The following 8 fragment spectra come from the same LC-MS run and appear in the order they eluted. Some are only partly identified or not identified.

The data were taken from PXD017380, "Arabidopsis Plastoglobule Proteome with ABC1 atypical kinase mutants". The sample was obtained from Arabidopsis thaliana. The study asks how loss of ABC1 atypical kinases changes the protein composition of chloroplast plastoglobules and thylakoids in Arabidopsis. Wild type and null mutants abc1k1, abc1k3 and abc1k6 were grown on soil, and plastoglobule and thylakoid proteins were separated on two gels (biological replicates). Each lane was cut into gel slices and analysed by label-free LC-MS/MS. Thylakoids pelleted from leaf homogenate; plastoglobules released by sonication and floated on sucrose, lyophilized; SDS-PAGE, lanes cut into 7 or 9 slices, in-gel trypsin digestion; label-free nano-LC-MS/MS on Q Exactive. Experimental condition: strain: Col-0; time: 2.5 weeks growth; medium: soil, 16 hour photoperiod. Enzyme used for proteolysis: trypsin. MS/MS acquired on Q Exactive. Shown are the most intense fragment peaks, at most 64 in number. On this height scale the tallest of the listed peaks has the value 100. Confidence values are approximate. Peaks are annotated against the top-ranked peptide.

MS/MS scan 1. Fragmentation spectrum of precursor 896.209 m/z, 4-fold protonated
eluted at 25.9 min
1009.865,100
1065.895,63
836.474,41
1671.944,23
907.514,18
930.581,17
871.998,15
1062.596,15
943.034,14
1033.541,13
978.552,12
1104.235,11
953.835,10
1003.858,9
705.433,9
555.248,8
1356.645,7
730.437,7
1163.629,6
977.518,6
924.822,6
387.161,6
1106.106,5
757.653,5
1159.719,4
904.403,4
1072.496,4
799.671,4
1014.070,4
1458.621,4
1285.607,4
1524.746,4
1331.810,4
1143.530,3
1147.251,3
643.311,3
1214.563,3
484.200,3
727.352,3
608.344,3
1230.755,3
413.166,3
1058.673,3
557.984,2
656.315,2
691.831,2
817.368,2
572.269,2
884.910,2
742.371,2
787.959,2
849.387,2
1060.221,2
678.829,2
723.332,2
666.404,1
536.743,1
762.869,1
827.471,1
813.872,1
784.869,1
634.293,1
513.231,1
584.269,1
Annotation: 705.433 is y7, 930.581 is y9, 1058.673 is y10, 1159.719 is y11, 1230.755 is y12, 1331.810 is y13, 666.404 is y13++, 730.437 is y15++, 787.959 is y16++, 1671.944 is y17, 836.474 is y17++, 557.984 is y17+++, 871.998 is y18++, 907.514 is y19++, 943.034 is y20++, 978.552 is y21++, 1014.070 is y22++, 1062.596 is y23++, 1106.106 is y24++, 1163.629 is y25++, 924.822 is y29+++, 953.835 is y30+++, 977.518 is y31+++, 1009.865 is y32+++, 1033.541 is y33+++, 1065.895 is y34+++, 1104.235 is y35+++, 1147.251 is y36+++, 484.200 is b5, 555.248 is b6, 723.332 is b8, 1458.621 is b15, 813.872 is b17++, 849.387 is b18++, 884.910 is b19++, 827.471 is y17-H2O++, 634.293 is b7-H2O, 413.166 is AEDP internal, 513.231 is PDGATA internal
ID: AAEDPAPASSSSK(cam)DSPAAAAAPDGATATKPKPPPIGPK (confidence 65%)

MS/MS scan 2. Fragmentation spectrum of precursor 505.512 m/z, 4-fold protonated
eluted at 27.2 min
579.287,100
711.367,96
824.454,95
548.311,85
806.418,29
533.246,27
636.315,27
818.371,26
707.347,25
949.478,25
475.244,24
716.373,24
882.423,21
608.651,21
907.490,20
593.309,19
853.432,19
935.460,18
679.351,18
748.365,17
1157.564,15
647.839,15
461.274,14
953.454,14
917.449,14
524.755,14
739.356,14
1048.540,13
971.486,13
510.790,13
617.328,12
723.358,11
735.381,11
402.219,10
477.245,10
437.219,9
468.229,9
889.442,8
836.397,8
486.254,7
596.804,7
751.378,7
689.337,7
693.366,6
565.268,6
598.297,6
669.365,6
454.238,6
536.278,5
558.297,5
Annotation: 461.274 is y3, 548.311 is y4, 711.367 is y5, 824.454 is y6, 971.486 is y7, 486.254 is y7++, 636.315 is y10++, 748.365 is y12++, 853.432 is y14++, 953.454 is y16++, 949.478 is b9, 475.244 is b9++, 1048.540 is b10, 598.297 is b11++, 693.366 is y5-H2O, 907.490 is y7-CH4SO, 477.245 is y7-H2O++, 739.356 is y12-H2O++
ID: IEAPIHSSNVM(ox)LYSK(cam)EK (confidence 60%); alternatively IEAPIHSSNVM(ox)LYSKE(cam)K (confidence 10%)
The doubt is over which residue is modified.

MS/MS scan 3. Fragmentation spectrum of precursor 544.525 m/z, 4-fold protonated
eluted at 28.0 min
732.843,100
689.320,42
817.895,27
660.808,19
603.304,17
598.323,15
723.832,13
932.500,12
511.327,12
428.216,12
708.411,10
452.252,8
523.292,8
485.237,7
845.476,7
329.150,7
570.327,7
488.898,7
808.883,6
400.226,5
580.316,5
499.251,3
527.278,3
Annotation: 452.252 is y4, 523.292 is y5, 708.411 is y6, 845.476 is y7, 932.500 is y8, 603.304 is y11++, 660.808 is y12++, 689.320 is y13++, 732.843 is y14++, 488.898 is y14+++, 817.895 is y16++, 329.150 is b4, 428.216 is b5, 598.323 is b7, 723.832 is y14-H2O++, 808.883 is y16-H2O++, 580.316 is b7-H2O, 570.327 is a7
ID: AGAEVIGISGDDSASHK(cam)AFASK (confidence 55%); alternatively AGAEVIGISGDDSASH(cam)KAFASK (confidence 15%)
The doubt is over which residue is modified.

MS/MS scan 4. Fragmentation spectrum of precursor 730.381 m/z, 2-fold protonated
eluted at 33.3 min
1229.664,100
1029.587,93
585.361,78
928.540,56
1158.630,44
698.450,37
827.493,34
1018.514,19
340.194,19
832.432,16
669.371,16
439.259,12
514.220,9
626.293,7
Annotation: 585.361 is y5, 698.450 is y6, 827.493 is y7, 928.540 is y8, 1029.587 is y9, 1158.630 is y10, 1229.664 is y11, 514.220 is b5-H2O, 439.259 is PEIV internal
ID: TEAETTELPEIVK (confidence 99%)

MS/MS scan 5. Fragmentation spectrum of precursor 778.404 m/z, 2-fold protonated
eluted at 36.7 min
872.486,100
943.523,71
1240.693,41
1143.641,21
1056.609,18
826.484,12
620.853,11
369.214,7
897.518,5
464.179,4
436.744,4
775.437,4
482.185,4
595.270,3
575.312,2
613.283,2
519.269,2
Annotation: 575.312 is y5, 775.437 is y7, 872.486 is y8, 436.744 is y8++, 943.523 is y9, 1056.609 is y10, 1143.641 is y11, 1240.693 is y12, 620.853 is y12++, 613.283 is b6, 482.185 is b5-H2O, 595.270 is b6-H2O, 369.214 is PSIA internal
ID: EGEPSIAPSLT(fo)LTGR (confidence 40%); alternatively EGEPSIAPSLTLT(fo)GR (confidence 40%); alternatively EGEPSIAPS(fo)LTLTGR (confidence 5%)
The doubt is over which residue is modified.

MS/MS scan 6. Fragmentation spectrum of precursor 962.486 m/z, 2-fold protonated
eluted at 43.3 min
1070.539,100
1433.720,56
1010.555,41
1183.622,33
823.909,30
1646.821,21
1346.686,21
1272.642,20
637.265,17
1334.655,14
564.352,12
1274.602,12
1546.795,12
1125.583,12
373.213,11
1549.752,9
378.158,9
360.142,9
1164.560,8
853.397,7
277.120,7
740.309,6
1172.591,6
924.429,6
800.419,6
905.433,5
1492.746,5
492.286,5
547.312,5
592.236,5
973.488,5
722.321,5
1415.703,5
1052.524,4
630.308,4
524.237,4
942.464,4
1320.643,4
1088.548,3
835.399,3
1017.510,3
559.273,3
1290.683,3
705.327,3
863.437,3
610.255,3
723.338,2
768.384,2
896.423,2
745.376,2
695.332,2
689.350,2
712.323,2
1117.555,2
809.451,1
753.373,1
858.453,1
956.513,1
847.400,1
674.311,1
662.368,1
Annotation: 547.312 is y5, 745.376 is y7, 858.453 is y8, 973.488 is y9, 1070.539 is y10, 1183.622 is y11, 1346.686 is y12, 1433.720 is y13, 1546.795 is y14, 277.120 is b2, 1052.524 is y10-H2O, 1415.703 is y13-H2O, 723.338 is b6-H2O, 524.237 is PDLTD(-h2o) internal
ID: FETLSYLPDLTD(-h2o)SELAK (confidence 65%); alternatively FETLSYLPDLT(-h2o)DSELAK (confidence 15%); alternatively FETLSYLPD(-h2o)LTDSELAK (confidence 5%)
The doubt is over which residue is modified.

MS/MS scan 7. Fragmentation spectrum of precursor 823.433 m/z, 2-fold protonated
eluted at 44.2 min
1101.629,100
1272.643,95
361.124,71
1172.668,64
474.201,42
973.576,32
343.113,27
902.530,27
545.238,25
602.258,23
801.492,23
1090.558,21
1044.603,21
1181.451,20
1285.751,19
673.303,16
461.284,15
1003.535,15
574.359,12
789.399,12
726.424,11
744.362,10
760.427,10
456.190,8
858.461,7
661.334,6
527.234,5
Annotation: 574.359 is y6, 801.492 is y9, 902.530 is y10, 973.576 is y11, 1044.603 is y12, 1101.629 is y13, 1172.668 is y14, 1285.751 is y15, 361.124 is b3, 474.201 is b4, 545.238 is b5, 602.258 is b6, 673.303 is b7, 1272.643 is b14, 343.113 is b3-H2O, 456.190 is b4-H2O, 527.234 is b5-H2O
ID: (fo)-NAM(ox)LAGAATGAVLSAVGK (confidence 90%)
Protein match: Outer envelope pore protein 16-1, chloroplastic (OEP161, Q9ZV24) | Position in protein: 102-119

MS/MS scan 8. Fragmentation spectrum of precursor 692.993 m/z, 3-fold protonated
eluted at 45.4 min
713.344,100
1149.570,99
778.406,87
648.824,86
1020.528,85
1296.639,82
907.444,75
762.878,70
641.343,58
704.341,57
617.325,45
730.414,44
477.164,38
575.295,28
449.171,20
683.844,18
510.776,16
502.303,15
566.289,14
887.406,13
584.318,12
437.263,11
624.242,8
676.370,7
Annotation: 575.295 is y5, 1149.570 is y10, 1296.639 is y11, 648.824 is y11++, 713.344 is y12++, 762.878 is y13++, 566.289 is y10-H2O++, 704.341 is y12-H2O++
ID: YEEMVEFM(ox)EKVAE(me)AVDK (confidence 20%); alternatively YEEMVEFM(ox)EKVAEAVD(me)K (confidence 10%); alternatively YEEMVEFM(ox)E(me)KVAEAVDK (confidence 5%)
The doubt is over which residue is modified.